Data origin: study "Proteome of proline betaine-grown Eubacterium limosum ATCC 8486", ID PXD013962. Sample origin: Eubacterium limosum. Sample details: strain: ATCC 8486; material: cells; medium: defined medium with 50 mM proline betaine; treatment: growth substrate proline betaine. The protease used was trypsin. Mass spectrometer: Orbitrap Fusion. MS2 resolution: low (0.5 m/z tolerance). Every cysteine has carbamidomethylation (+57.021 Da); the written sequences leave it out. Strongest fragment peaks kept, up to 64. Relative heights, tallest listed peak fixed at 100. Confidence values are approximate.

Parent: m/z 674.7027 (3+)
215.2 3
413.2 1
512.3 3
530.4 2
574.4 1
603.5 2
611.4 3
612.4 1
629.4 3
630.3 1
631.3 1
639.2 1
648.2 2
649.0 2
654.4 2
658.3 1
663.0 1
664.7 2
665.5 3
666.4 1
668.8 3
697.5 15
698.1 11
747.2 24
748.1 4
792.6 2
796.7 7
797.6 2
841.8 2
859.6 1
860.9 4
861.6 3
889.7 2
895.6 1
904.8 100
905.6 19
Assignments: 697.5 (y13²⁺); 747.2 (y14²⁺ +V); 904.8 (y17²⁺ +SEV); 603.5 (y17³⁺); 215.2 (b2 +TI); 530.4 (b5 +SEV); 629.4 (b6 +V); 512.3 (b5-H2O); 630.3 (b6 M+1)
Interpretation: TISEVVGPLMLVDHVEGVK (confidence 0.90)
Theoretical neutral mass: 2021.0867 Da
Mass error: -0.2 ppm
Bond coverage: 3 of 18
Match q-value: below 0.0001
Observed mass: 2021.086 Da
Residues whose order the peaks leave open: T1-I2, S3-V5, G7-K19